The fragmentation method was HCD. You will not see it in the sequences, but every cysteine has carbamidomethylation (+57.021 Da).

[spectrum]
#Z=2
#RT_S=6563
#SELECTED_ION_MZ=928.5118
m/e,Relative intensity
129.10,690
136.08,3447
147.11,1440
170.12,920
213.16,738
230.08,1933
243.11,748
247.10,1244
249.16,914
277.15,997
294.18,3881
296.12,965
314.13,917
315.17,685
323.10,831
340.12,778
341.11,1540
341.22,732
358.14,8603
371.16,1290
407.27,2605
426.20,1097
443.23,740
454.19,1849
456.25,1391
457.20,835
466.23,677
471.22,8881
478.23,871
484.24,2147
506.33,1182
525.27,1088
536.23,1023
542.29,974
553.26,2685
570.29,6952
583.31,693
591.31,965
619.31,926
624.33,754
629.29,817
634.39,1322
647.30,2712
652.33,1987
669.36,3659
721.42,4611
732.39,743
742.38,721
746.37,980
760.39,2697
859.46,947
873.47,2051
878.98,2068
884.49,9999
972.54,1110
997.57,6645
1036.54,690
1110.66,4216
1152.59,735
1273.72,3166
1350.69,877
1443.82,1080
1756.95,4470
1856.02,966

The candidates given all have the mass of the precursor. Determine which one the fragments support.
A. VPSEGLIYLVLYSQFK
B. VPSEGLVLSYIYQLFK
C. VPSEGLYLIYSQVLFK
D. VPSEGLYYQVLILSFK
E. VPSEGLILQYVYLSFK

Result: C, VPSEGLYLIYSQVLFK.

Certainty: 0.99
Peaks accounted for: 147.11 y1; 294.18 y2; 407.27 y3; 506.33 y4; 634.39 y5; 721.42 y6; 884.49 y7; 997.57 y8; 1110.66 y9; 1273.72 y10; 1443.82 y12; 1756.95 y15; 878.98 y15^2+; 583.31 b6; 746.37 b7; 859.46 b8; 972.54 b9; 1350.69 b12; 129.10 y1-H2O; 277.15 y2-NH3; 1856.02 p; 213.16 int VL; 296.12 int PSE-H2O; 314.13 int PSE; 315.17 int SQV; 341.22 int QVL; 371.16 int PSEG; 478.23 int YSQV; 484.24 int PSEGL; 647.30 int PSEGLY; 136.08 immonium Y